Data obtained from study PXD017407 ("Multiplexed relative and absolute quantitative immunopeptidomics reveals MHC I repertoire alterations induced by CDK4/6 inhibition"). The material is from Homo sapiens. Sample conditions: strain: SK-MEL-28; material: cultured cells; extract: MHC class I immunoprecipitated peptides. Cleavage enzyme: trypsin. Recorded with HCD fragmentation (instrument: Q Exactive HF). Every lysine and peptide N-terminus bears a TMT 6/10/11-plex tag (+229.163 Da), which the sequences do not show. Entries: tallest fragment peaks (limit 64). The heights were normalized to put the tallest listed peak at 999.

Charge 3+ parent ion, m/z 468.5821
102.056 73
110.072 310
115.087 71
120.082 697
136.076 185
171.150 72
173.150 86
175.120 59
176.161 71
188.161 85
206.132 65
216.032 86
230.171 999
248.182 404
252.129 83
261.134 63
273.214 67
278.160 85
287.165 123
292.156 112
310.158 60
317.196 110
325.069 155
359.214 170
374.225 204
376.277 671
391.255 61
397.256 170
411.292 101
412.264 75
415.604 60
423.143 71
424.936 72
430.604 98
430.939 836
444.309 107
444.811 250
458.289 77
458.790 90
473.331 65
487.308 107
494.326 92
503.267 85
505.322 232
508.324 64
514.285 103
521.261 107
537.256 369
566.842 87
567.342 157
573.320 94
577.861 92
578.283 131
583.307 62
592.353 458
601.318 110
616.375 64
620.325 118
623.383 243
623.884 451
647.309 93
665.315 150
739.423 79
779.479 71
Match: GSM(ox)GSFSEK (0.99)
Modified residues: oxidation on M3 | Molecular formula: C54[13C]8H100N12[15N]2O20S | Precursor error: +5.4 ppm | Share of listed intensity explained: 39% | Bonds covered: 7 of 8 | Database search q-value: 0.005 | Cleavage: one end was not made by the enzyme | Order taken from the database: G1-S2
Annotation:
mz,ion
376.277,y1
505.322,y2
592.353,y3
739.423,y4
374.225,b2
521.261,b3
578.283,b4
665.315,b5
487.308,y2-H2O
514.285,b4-CH4SO
601.318,b5-CH4SO
647.309,b5-H2O
102.056,imm E
120.082,imm F
230.171,cleaved tag